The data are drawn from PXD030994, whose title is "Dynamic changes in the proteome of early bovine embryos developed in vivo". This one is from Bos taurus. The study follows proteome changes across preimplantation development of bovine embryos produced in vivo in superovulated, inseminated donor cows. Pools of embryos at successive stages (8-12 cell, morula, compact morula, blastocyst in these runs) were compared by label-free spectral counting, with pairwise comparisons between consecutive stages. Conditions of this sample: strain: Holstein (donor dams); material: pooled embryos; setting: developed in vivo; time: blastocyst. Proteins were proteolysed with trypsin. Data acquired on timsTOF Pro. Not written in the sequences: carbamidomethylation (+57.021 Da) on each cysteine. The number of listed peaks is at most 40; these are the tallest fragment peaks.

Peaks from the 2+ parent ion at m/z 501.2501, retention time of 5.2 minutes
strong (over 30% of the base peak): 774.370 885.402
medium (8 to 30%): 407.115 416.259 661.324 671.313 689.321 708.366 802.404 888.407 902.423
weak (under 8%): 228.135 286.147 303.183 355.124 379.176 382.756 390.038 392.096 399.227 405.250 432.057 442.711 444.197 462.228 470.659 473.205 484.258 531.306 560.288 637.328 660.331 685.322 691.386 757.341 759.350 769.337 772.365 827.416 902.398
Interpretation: VQNEDIQR - confident
Modified residues: none; Chemical formula: C40H68N14O16; Theoretical neutral mass: 1000.4938 Da; Precursor error: -8.1 ppm; Intensity explained: 55%; Bond coverage: 5 of 7; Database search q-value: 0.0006; Species: Bos taurus; Observed mass: 1000.486 Da; Order taken from the database: E4-D5, Q7-R8
Peaks accounted for:
228.14,b2
286.15,y2-NH3
303.18,y2
379.18,y6-NH3^2
399.23,y3-NH3
416.26,y3
442.71,y7-H2O^2
660.33,y5
757.34,y6-NH3
774.37,y6
885.40,y7-NH3
902.42,y7